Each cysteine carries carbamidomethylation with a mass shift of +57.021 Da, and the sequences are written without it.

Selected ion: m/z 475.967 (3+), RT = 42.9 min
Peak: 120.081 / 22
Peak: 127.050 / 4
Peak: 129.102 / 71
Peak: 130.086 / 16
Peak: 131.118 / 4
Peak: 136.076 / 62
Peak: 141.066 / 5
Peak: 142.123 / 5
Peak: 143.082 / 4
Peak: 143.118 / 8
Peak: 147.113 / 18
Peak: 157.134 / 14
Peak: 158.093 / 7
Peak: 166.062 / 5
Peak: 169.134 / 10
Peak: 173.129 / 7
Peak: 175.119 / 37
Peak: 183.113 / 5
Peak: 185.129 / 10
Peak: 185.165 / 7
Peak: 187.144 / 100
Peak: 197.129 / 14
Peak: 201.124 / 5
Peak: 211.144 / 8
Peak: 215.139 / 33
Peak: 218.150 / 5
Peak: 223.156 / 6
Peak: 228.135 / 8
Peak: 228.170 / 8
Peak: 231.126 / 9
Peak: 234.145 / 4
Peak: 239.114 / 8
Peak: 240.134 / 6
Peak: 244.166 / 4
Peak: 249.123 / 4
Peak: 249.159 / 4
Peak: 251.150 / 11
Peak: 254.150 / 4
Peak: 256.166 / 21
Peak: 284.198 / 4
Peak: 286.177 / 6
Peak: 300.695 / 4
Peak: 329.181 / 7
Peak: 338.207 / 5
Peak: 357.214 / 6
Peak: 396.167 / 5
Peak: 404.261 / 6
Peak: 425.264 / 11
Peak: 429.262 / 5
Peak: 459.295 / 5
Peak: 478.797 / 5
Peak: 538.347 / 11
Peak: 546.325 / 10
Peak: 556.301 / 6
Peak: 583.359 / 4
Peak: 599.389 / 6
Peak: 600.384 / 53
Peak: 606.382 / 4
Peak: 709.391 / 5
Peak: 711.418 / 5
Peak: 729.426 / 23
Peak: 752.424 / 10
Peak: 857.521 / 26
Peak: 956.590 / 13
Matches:
- TLAAIVKEPVTKR (confident)
PTMs: none
Elemental formula: C64H116N18O18
Calculated mass: 1424.8715 Da
Explained intensity: 52%
Cleavages seen: 9 of 12
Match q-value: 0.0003
Source protein: Aldose 1-epimerase (galM, Q73MZ9)
Protein positions: 266-278
Protein's organism: Treponema denticola
Neutral mass: 1424.879 Da
Residues whose order the peaks leave open: T1-L2, P9-V10, T11-K12
Annotation:
int AA 143.082
int LA-CO 157.134
y1-NH3 158.093
int VT-CO 173.129
y1 175.119
int VT-H2O 183.113
int LA 185.129
a2 187.144
b2-H2O 197.129
int VT 201.124
b2 215.139
int VK 228.170
int LAA 256.166
int AIV 284.198
b3 286.177
y5²⁺ 300.695
b4 357.214
y3 404.261
y7²⁺ 429.262
y8²⁺ 478.797
y5-NH3 583.359
y5 600.384
y11²⁺ 606.382
y6-H2O 711.418
y6 729.426
y7 857.521
y8 956.590

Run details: Biological source: Treponema denticola ATCC 35405. Recorded for this sample: strain: ATCC 35405. Proteolysis: trypsin. Instrument: Q Exactive (fragmentation by HCD).